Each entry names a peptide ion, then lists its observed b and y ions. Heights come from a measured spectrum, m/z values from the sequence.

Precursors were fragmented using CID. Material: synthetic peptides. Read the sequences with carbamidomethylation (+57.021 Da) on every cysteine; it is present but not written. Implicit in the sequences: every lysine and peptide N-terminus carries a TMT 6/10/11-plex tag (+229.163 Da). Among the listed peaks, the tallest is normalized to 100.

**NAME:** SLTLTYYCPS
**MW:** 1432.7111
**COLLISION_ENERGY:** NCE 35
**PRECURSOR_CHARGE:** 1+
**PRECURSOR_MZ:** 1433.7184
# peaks
[1231.623,100.0] b8
[1071.592,60.0] b7
[908.529,31.0] b6
[745.466,24.0] b5
[644.418,14.0] b4
[531.334,8.0] b3
[1328.676,3.0] b9
[430.286,2.0] b2

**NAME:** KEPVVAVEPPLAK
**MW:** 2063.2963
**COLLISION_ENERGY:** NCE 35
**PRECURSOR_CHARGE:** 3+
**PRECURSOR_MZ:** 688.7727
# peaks
[655.908,100.0] b8^2
[754.502,61.0] y5
[377.755,57.0] y5^2
[541.852,31.0] b6^2
[591.387,28.0] b7^2
[1310.808,21.0] b8
[657.450,20.0] y4
[506.334,16.0] b5^2
[447.313,10.0] y2
[704.434,9.0] b9^2
[883.545,9.0] y6
[329.228,7.0] y4^2
[456.800,7.0] b4^2
[376.276,6.0] y1
[560.397,6.0] y3
[358.739,4.0] b2^2
[982.613,3.0] y7
[1053.651,3.0] y8
[1181.766,3.0] b7
[809.503,2.0] b11^2
[1082.697,2.0] b6
[587.428,1.0] b1
[716.471,1.0] b2
[845.021,1.0] b12^2
[1011.660,1.0] b5
[1152.719,1.0] y9

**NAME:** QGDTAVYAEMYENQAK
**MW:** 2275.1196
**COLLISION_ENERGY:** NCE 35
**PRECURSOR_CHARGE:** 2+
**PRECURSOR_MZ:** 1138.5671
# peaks
[530.277,100.0] b3
[1475.704,89.0] y10
[801.430,73.0] b6
[1746.857,69.0] y13
[702.362,58.0] b5
[964.494,53.0] b7
[1312.641,51.0] y9
[1112.561,47.0] y7
[1164.573,46.0] b9
[981.520,42.0] y6
[1035.531,38.0] b8
[689.414,33.0] y4
[1241.603,33.0] y8
[631.325,28.0] b4
[1295.614,28.0] b10
[818.457,27.0] y5
[1458.677,26.0] b11
[1574.772,26.0] y11
[1587.720,23.0] b12
[1918.905,19.0] y15
[376.276,18.0] y1
[447.313,15.0] y2
[1645.809,14.0] y12
[1829.821,13.0] b14
[1900.859,13.0] b15
[1701.763,11.0] b13
[575.371,10.0] y3
[358.229,8.0] b1
[415.250,5.0] b2
[1861.884,3.0] y14